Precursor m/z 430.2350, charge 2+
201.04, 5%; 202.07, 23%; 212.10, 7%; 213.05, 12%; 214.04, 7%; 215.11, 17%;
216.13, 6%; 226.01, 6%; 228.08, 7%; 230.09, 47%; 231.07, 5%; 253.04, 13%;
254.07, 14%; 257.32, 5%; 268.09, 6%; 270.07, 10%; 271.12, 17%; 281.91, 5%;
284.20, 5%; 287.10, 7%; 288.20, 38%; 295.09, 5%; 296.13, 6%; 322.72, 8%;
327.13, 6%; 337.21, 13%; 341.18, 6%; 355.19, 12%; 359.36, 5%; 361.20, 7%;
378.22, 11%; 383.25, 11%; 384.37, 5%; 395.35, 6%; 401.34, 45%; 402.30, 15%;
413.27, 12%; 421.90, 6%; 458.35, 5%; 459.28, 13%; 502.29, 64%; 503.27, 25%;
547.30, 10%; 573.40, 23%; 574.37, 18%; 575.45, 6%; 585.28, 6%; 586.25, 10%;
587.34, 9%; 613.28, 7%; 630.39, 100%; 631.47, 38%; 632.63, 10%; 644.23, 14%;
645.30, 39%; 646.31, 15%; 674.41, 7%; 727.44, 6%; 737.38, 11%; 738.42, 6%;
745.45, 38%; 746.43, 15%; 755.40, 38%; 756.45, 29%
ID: NDGATILR
Estimated probability: 99%
Monoisotopic mass: 858.4559 Da
Mass error: -0.6 ppm
Matched intensity: 54%
Bonds covered: 6 of 7
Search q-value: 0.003
Peptide ends: one end was not made by the enzyme
Order not shown by the fragments: L7-R8
Interpreted peaks:
201.04, 5% n/a; 202.07, 23% a2; 212.10, 7% b2-H2O; 213.05, 12% b2-NH3; 214.04, 7% n/a; 215.11, 17% n/a;
216.13, 6% n/a; 226.01, 6% n/a; 228.08, 7% n/a; 230.09, 47% b2; 231.07, 5% n/a; 253.04, 13% n/a;
254.07, 14% n/a; 257.32, 5% n/a; 268.09, 6% n/a; 270.07, 10% b3-NH3; 271.12, 17% n/a; 281.91, 5% n/a;
284.20, 5% n/a; 287.10, 7% b3; 288.20, 38% y2; 295.09, 5% n/a; 296.13, 6% n/a; 322.72, 8% n/a;
327.13, 6% n/a; 337.21, 13% n/a; 341.18, 6% b4-NH3; 355.19, 12% n/a; 359.36, 5% n/a; 361.20, 7% n/a;
378.22, 11% n/a; 383.25, 11% y3-H2O; 384.37, 5% n/a; 395.35, 6% n/a; 401.34, 45% y3; 402.30, 15% y3+i;
413.27, 12% n/a; 421.90, 6% n/a; 458.35, 5% n/a; 459.28, 13% b5; 502.29, 64% y4; 503.27, 25% y4+i;
547.30, 10% n/a; 573.40, 23% y5; 574.37, 18% n/a; 575.45, 6% n/a; 585.28, 6% n/a; 586.25, 10% n/a;
587.34, 9% n/a; 613.28, 7% n/a; 630.39, 100% y6; 631.47, 38% y6+i; 632.63, 10% n/a; 644.23, 14% n/a;
645.30, 39% n/a; 646.31, 15% n/a; 674.41, 7% n/a; 727.44, 6% y7-H2O; 737.38, 11% n/a; 738.42, 6% n/a;
745.45, 38% y7; 746.43, 15% y7+i; 755.40, 38% n/a; 756.45, 29% n/a

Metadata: The sample under study is from Arabidopsis thaliana. Sample conditions: genotype: DCS6 overexpression (YFP tag); treatment: immunoprecipitation bait DCS6 (YFP tag). Enzyme: trypsin. Fragmentation: HCD; instrument: Orbitrap Fusion. Fragment masses are of low resolution, good to about 0.5 m/z.